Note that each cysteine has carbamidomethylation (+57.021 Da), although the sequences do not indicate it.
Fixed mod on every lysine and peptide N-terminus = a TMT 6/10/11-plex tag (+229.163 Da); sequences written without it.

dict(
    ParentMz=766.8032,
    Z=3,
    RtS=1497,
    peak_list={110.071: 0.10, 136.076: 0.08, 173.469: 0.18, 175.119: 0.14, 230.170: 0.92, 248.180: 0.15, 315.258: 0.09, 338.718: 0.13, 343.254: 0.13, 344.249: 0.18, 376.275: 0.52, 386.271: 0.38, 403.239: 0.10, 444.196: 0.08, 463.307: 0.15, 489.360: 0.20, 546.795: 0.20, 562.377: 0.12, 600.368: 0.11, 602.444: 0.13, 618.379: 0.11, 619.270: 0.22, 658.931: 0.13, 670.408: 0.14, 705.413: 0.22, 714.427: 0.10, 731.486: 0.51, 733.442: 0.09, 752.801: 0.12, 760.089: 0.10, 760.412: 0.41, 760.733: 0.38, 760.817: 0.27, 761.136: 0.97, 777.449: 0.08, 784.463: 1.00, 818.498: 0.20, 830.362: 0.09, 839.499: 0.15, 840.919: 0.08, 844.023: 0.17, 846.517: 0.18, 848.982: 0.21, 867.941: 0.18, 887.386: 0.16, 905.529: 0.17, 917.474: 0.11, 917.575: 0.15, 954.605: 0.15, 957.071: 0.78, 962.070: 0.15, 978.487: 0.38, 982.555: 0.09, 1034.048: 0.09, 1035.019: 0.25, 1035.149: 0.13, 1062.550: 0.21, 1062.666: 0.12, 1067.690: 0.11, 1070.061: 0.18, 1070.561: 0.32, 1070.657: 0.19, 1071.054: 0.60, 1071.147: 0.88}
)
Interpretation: RPEIGAEKIDELLK - 99%
Monoisotopic mass: 2297.3927 Da
Precursor mass error: -2.2 ppm
Bonds covered: 9 of 13
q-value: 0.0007
Organism: Chaetomium thermophilum
Precursor neutral mass: 2297.388 Da
Order taken from the database: P2-E3, I4-E7
Labelled peaks: 784.463 b(10)++, 761.136 prec-NH3+++, 230.170 intact tag, 957.071 y(13)++, 376.275 y(1), 731.486 y(4), 386.271 b(1), 848.982 b(11)++, 489.360 y(2), 846.517 y(5), 905.529 b(12)++, 844.023 y(11)++, 962.070 b(13)++, 670.408 b(8)++, 602.444 y(3), 658.931 y(7)++, 982.555 b(7)

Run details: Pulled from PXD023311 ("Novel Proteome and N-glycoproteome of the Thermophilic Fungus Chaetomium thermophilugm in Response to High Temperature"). The sample was prepared from Thermochaetoides thermophila. Recorded for this sample: strain: CGMCC 3.17990; material: mycelium; medium: CCM medium; time: 3 days growth; temperature: 30, 50 and 55 °C mixed in one TMT set; fraction: 5. The enzyme used for digestion was trypsin. MS2 spectra: HCD, acquired on Q Exactive Plus.